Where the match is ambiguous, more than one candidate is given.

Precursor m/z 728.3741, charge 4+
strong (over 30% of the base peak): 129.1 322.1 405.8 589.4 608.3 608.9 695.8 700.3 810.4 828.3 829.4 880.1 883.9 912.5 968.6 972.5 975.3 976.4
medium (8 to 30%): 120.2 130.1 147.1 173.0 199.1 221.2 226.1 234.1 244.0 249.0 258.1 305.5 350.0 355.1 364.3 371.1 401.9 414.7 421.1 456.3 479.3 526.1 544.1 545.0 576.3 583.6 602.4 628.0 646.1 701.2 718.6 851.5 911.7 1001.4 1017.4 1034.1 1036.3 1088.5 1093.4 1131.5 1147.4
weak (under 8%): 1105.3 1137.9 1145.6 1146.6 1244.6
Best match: RLAAESVTFIGPDTHAIHAM[Oxidation]GDKIESK - 0.90
Chemical formula: C126H204N36O41S; Mass error: -1.1 ppm; Residues the ladder does not order: R1-V7, P12-A16, H18-E25
Peak identities:
* 810.4 = b8-H2O
* 129.1 = a1 or y1-H2O
* 975.3 = b9
* 608.3 = y17+++
* 828.3 = b8
* 883.9 = y16++
* 589.4 = y16+++
* 968.6 = y18++
* 976.4 = b9 isotope
* 414.7 = b8++
* 646.1 = y18+++
* 120.2 = immonium F
* 234.1 = y2
* 1088.5 = b10
* 364.3 = b7++
* 147.1 = y1
* 1131.5 = y10
* 1145.6 = b11
* 1244.6 = y11

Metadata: The sample under study is from Xenopus laevis. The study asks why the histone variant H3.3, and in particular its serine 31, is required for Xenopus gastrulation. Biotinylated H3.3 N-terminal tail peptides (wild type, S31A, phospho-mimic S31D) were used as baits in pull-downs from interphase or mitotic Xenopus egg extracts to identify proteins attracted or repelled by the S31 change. Recorded for this sample: material: egg extract; extract: biotinylated H3.3 N-terminal tail peptide pull-down, streptavidin beads. The sample was digested using trypsin. Precursors were fragmented using HCD; instrument: Orbitrap Fusion. Fragment tolerance: 0.5 m/z.